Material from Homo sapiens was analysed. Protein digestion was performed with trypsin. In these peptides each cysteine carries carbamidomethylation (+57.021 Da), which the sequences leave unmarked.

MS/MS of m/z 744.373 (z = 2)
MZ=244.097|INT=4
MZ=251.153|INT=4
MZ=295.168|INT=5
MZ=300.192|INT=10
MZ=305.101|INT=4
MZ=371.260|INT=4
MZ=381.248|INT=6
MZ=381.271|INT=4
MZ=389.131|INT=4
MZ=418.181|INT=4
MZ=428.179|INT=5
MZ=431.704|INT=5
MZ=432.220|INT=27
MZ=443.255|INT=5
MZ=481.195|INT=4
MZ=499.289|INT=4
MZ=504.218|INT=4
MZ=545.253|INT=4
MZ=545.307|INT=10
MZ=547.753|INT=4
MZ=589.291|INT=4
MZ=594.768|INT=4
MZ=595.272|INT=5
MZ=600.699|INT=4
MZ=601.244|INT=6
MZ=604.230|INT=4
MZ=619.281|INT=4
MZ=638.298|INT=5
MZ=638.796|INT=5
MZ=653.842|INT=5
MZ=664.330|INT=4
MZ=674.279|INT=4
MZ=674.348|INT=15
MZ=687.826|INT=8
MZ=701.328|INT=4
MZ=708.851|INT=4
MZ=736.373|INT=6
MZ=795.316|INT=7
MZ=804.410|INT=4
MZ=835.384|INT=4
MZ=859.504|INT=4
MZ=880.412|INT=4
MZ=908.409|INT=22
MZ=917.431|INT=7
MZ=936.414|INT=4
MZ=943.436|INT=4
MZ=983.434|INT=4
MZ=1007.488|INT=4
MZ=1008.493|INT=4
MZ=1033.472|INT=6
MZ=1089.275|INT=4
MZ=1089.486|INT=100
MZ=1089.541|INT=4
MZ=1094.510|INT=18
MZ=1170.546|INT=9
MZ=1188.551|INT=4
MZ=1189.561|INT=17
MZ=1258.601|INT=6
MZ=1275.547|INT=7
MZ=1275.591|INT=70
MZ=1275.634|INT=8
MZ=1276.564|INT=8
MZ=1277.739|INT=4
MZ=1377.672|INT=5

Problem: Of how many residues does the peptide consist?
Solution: 13 residues.

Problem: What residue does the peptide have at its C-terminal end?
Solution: Tyrosine, symbol Y.

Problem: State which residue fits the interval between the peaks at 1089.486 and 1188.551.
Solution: The separation is 99.065, consistent with valine (V) at residue mass 99.068.

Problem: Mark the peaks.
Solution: [(295.168, "y2 +IY"), (432.220, "y3 +H"), (545.307, "y4 +I"), (674.348, "y5 +E"), (917.431, "y7 +DQ"), (1089.486, "y9 +GD"), (545.253, "y9(2+)"), (1188.551, "y10 +V"), (1275.591, "y11 +S"), (638.298, "y11(2+)"), (687.826, "y12(2+) +V"), (300.192, "b3 +IVS"), (943.436, "b9"), (653.842, "b12(2+) +IHI"), (1170.546, "y10-18"), (381.248, "b4-18"), (638.796, "y11(2+)+i")]

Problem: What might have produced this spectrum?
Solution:
1. IVSVGDDQEIHIY (prob. 99%)

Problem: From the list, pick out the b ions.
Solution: b3, b9 and b12.